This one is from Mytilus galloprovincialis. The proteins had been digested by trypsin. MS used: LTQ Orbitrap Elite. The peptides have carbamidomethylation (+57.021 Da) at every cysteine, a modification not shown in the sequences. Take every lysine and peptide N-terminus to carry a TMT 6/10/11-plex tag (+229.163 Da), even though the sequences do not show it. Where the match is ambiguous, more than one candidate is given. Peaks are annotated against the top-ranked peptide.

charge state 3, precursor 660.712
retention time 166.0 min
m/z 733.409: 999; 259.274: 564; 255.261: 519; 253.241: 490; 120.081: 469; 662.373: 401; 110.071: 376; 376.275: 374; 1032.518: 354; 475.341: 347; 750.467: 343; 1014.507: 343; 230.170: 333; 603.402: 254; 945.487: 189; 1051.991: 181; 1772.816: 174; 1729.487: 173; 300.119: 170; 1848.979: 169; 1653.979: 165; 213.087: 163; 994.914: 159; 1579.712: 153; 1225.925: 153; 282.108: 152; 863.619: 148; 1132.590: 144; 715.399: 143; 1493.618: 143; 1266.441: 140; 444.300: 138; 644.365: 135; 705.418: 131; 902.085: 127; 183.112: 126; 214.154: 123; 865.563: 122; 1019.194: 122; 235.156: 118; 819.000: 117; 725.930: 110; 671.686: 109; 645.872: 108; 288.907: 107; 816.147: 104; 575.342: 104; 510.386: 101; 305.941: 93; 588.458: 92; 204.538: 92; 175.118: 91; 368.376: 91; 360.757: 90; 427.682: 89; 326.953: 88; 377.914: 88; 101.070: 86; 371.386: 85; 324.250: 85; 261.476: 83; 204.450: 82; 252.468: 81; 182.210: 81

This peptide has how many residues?
14 residues long.

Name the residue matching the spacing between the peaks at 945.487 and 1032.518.
The interval measures 87.031 and matches serine (S), residue mass 87.032.

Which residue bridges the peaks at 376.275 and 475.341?
Here the gap is 99.066, a match for valine (V) with its residue mass of 99.068.

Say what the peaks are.
imm Q at 101.070; imm F at 120.081; tag ion at 230.170; int. PDS-H2O at 282.108; int. PDS at 300.119; y1 at 376.275; b2 at 444.300; y2 at 475.341; b3 at 575.342; y3 at 603.402; b4-H2O at 644.365; b4 at 662.373; a5 at 705.418; b5-H2O at 715.399; b5 at 733.409; y4 at 750.467; b7 at 945.487; b8-H2O at 1014.507; b8 at 1032.518

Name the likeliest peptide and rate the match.
TLMSAPDSVVFQVK, 99%

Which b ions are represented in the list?
b2, b3, b4, b5, b7 and b8.

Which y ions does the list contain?
y1, y2, y3 and y4.